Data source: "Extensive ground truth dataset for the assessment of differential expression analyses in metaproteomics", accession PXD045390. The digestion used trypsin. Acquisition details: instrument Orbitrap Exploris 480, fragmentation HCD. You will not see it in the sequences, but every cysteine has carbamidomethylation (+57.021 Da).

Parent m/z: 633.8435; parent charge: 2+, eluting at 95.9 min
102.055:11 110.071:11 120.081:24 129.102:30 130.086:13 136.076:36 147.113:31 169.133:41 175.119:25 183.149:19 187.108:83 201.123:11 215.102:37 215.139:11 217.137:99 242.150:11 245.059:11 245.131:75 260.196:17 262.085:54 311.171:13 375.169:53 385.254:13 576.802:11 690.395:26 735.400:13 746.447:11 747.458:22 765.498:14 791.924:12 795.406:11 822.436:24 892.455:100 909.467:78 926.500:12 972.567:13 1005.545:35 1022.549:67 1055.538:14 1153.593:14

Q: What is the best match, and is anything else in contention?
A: IMISSFDAAALK (near certain, 99%)

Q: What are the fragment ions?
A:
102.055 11 ?
110.071 11 ?
120.081 24 imm. F
129.102 30 y1-H2O
130.086 13 y1-NH3
136.076 36 ?
147.113 31 y1
169.133 41 ?
175.119 25 ?
183.149 19 ?
187.108 83 ?
201.123 11 internal-IS
215.102 37 ?
215.139 11 ?
217.137 99 a2
242.150 11 ?
245.059 11 ?
245.131 75 b2
260.196 17 y2
262.085 54 ?
311.171 13 ?
375.169 53 ?
385.254 13 ?
576.802 11 ?
690.395 26 ?
735.400 13 y7
746.447 11 ?
747.458 22 ?
765.498 14 ?
791.924 12 ?
795.406 11 ?
822.436 24 y8
892.455 100 ?
909.467 78 y9
926.500 12 ?
972.567 13 ?
1005.545 35 ?
1022.549 67 y10
1055.538 14 ?
1153.593 14 y11
Probable second peptide in the scan: M(+15.99)NLPGYEWLK (2+), giving 262.085 = b2 | 375.169 = b3 | 795.406 = y6 | 892.455 = y7 | 1005.545 = y8